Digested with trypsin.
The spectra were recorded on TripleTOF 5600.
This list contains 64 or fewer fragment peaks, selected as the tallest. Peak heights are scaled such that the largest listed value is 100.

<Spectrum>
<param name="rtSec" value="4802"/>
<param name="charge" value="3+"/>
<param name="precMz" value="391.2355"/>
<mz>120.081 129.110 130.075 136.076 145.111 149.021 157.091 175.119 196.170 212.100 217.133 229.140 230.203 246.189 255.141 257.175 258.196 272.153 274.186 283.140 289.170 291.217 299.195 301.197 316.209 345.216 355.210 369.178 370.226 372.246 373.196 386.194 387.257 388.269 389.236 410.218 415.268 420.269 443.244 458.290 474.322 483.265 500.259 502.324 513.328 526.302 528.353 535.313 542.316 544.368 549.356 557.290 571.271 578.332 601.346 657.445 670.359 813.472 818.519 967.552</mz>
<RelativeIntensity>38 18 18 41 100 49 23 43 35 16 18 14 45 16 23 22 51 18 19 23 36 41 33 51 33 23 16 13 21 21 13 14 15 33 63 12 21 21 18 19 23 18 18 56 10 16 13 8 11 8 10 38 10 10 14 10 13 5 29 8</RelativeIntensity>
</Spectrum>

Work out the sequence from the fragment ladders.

The neutral mass calculated from the precursor m/z 391.2355 and charge 3+ is 1170.685 Da.

The y series is read from the C-terminus and starts from water plus a proton (19.018):
y1 175.119: +156.101 = R
y2 289.170: +114.051 = N
y4 443.244: +154.074 = tentatively G + P, order unknown
y5 500.259: +57.015 = G
y6 557.290: +57.031 = G
y7 670.359: +113.069 = L/I
End of the y ladder to MH+: 501.33 = a gap, not read here

b ions: N-terminus first, starting mass one proton (1.007):
b1 258.196: +257.189 = L/I with the terminal +144.10
b2 389.236: +131.040 = M
b3 502.324: +113.088 = L/I

Sequence with mass gaps: [iTRAQ4plex]-LMLLGG[154.074]NR. L = Leu or Ile.

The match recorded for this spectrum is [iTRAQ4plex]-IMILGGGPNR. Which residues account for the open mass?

GP accounts for the 154.074 gap (calc. 154.074).
Whole peptide: calculated 1170.666 Da, measured 1170.685.

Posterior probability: 99%
What each peak is: {"y1": 175.119, "y2": 289.170, "y4": 443.244, "y5": 500.259, "y6": 557.290, "y7": 670.359, "b1": 258.196, "b2": 389.236, "b3": 502.324, "a1": 230.203, "a3": 474.322, "whole tag": 145.111}